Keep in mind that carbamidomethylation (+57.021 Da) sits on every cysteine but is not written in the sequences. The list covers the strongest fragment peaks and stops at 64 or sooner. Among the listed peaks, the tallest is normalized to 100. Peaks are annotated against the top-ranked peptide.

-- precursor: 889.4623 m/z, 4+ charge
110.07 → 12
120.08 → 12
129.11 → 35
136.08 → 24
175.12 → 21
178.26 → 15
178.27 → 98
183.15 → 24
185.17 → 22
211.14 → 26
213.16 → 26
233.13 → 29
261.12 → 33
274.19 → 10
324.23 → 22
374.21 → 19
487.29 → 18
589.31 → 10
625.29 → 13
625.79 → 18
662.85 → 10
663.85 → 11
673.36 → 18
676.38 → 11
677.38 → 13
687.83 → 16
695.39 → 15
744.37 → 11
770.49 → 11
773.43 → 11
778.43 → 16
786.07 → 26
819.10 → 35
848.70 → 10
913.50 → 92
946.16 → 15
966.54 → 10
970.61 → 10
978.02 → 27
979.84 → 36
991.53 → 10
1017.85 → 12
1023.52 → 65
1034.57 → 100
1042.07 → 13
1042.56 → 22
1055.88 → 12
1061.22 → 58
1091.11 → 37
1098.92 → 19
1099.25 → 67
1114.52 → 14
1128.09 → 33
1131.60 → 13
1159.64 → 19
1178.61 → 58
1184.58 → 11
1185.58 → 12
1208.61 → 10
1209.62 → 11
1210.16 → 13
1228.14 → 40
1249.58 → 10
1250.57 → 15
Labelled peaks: [(175.12, "y1"), (673.36, "y6"), (913.50, "y16^2"), (978.02, "y17^2"), (1034.57, "y18^2"), (1091.11, "y19^2"), (1159.64, "y20^2"), (773.43, "y20^3"), (1210.16, "y21^2"), (946.16, "y25^3"), (979.84, "y26^3"), (1023.52, "y27^3"), (1061.22, "y28^3"), (1098.92, "y29^3"), (848.70, "y30^4"), (261.12, "b2"), (374.21, "b3"), (487.29, "b4"), (687.83, "b12^2"), (744.37, "b13^2"), (1131.60, "b20-H2O^2"), (233.13, "a2"), (183.15, "int PI-CO"), (185.17, "int IV-CO"), (211.14, "int PI"), (213.16, "int IV"), (324.23, "int PIL"), (110.07, "immonium H"), (136.08, "immonium Y"), (1099.25, "y29^3 iso1")]
Best match: YPILMTTDNSTHILEPIVQIYARPDEQLAGR
Match probability: 90%
Mods: none; Formula: C158H252N42O49S; Share of listed intensity explained: 58%; Bond coverage: 14 of 30; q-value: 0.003; Protein's organism: Rhizobium etli; Order not fixed by the main ion series: T7-S10, P16-D25, E26-G30

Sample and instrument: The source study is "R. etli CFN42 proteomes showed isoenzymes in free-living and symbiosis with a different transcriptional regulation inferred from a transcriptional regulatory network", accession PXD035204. The sample under study is from Rhizobium etli CFN 42. Enzyme: trypsin. MS/MS on LTQ, fragmentation by HCD.